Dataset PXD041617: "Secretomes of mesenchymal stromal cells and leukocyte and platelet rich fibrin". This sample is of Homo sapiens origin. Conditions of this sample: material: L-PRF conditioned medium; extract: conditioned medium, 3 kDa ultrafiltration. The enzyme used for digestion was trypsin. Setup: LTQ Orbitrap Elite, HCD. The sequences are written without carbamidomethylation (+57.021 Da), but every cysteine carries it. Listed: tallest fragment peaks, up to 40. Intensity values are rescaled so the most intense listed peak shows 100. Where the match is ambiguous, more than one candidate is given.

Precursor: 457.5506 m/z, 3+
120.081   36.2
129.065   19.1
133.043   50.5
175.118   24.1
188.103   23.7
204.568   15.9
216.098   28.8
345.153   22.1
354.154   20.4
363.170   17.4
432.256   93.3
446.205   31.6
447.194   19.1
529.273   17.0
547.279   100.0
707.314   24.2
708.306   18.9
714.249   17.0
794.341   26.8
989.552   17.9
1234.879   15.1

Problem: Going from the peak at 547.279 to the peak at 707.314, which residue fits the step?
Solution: The gap comes to 160.035. The residue that fits is cysteine (C) with carbamidomethylation, residue mass 160.031.

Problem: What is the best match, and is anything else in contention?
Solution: {"NTFTLSCDGSLR": 0.99}

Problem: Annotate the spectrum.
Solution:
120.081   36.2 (imm(F))
129.065   19.1 (n/a)
133.043   50.5 (imm(C(cam)))
175.118   24.1 (y1)
188.103   23.7 (a2)
204.568   15.9 (n/a)
216.098   28.8 (b2)
345.153   22.1 (b3-H2O)
354.154   20.4 (y6 2+)
363.170   17.4 (b3)
432.256   93.3 (y4)
446.205   31.6 (b4-H2O)
447.194   19.1 (b4-NH3)
529.273   17.0 (y5-H2O)
547.279   100.0 (y5)
707.314   24.2 (y6)
708.306   18.9 (n/a)
714.249   17.0 (n/a)
794.341   26.8 (y7)
989.552   17.9 (n/a)
1234.879   15.1 (n/a)

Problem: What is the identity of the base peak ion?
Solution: The identity of the m/z 547.279 peak is y5: the last 5 residues (DGSLR), charge 1+.

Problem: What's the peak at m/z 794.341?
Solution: The signal at m/z 794.341 is annotated y7: the last 7 residues (SCDGSLR), charge 1+.